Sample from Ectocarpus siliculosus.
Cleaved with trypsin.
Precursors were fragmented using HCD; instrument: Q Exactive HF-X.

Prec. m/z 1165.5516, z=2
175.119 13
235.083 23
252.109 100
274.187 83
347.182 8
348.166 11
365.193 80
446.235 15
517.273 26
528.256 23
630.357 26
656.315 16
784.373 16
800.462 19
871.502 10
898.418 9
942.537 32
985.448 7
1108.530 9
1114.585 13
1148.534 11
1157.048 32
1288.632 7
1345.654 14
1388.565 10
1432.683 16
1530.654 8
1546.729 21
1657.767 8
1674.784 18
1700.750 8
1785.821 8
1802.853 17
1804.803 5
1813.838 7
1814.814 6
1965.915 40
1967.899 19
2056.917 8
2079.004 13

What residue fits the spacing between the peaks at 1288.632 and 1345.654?
Delta = 57.022; match: glycine (G) (residue mass 57.021).

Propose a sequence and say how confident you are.
NHIYQQNSGC(pam)GDAAGIIAGDVR
Confidence in the match: 90%

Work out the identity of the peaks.
- 175.119: y1+
- 274.187: y2+
- 446.235: y4+
- 517.273: y5+
- 630.357: y6+
- 800.462: y8+
- 871.502: y9+
- 942.537: y10+
- 1114.585: y12+
- 1288.632: y13+
- 1345.654: y14+
- 1432.683: y15+
- 1546.729: y16+
- 1674.784: y17+
- 1802.853: y18+
- 1965.915: y19+
- 2079.004: y20+
- 1108.530: y21++
- 252.109: b2+
- 365.193: b3+
- 528.256: b4+
- 656.315: b5+
- 784.373: b6+
- 898.418: b7+
- 985.448: b8+
- 1388.565: b12+
- 1700.750: b16+
- 1813.838: b17+
- 2056.917: b20+
- 1657.767: y17-NH3+
- 1785.821: y18-NH3+
- 235.083: b2-NH3+
- 347.182: b3-H2O+
- 348.166: b3-NH3+
- 1157.048: prec-NH3++

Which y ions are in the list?
y1, y2, y4, y5, y6, y8, y9, y10, y12, y13, y14, y15, y16, y17, y18, y19, y20 and y21.

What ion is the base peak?
Ion b2+ is the peak at m/z 252.109: the first 2 residues (NH), charge 1+.

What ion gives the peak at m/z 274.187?
m/z 274.187: y2+, the last 2 residues (VR), charge 1+.